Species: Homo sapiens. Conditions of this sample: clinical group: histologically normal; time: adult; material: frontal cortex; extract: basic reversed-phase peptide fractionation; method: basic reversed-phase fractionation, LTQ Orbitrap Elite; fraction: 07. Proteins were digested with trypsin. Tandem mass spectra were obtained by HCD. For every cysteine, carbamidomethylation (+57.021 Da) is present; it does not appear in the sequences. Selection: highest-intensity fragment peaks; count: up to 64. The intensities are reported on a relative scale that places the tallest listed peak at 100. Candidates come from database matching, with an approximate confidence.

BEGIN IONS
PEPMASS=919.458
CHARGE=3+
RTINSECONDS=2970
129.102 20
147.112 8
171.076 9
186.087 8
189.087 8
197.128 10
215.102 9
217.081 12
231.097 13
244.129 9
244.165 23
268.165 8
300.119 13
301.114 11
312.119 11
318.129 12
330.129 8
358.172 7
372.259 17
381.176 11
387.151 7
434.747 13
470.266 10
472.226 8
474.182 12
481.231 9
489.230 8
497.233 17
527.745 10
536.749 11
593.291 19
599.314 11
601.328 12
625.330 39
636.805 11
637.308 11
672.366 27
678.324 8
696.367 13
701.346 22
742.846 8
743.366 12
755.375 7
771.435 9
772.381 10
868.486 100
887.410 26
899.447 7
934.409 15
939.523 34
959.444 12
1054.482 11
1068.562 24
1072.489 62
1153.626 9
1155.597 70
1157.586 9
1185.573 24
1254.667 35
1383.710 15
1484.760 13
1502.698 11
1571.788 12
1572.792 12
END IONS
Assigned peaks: y1 +K at 147.112, y2 +P at 244.165, y3 +K at 372.259, y5 +ND at 601.328, y6 +A at 672.366, y7 +V at 771.435, y8 +P at 868.486, y8(2+) at 434.747, y9 +A at 939.523, y9(2+) at 470.266, y10 +E at 1068.562, y11 +S at 1155.597, y12 +V at 1254.667, y13 +E at 1383.710, y14 +T at 1484.760, y15 +S at 1571.788, b7 at 701.346, b8 +A at 772.381, b9 +D at 887.410, b11 +GQ at 1072.489, b11(2+) at 536.749, b12 +I at 1185.573, b12(2+) at 593.291, b13(2+) +S at 636.805, b15 +TE at 1502.698, y1-18 at 129.102, b8-17 at 755.375, b11-18 at 1054.482, b11-18(2+) at 527.745, b14-18(2+) at 678.324, b15-18(2+) at 742.846, a12 at 1157.586, internal-ST-18 at 171.076, internal-GQ at 186.087, internal-ST at 189.087, internal-PV at 197.128, internal-SE at 217.081, internal-TE at 231.097, internal-DK at 244.129, internal-APV at 268.165, internal-STE-18 at 300.119, internal-DGQ at 301.114, internal-STE at 318.129, internal-NDK at 358.172, internal-PVAND at 497.233, internal-PVANDK at 625.330, b13(2+)+i at 637.308, y15+i at 1572.792
Assignment: (+43.01)-ATNGSKVADGQISTEVSEAPVANDKPK 99%
Modifications: carbamylation on the N-terminus | Matched intensity: 84% | Bonds covered: 18 of 26 | Protein: Sodium- and chloride-dependent GABA transporter 1 (SLC6A1, P30531) | Position in protein: 2-28 | Taxon: Homo sapiens | Observed mass: 2755.352 Da | Stretches of unproven order: A1-V7, G10-Q11, N23-D24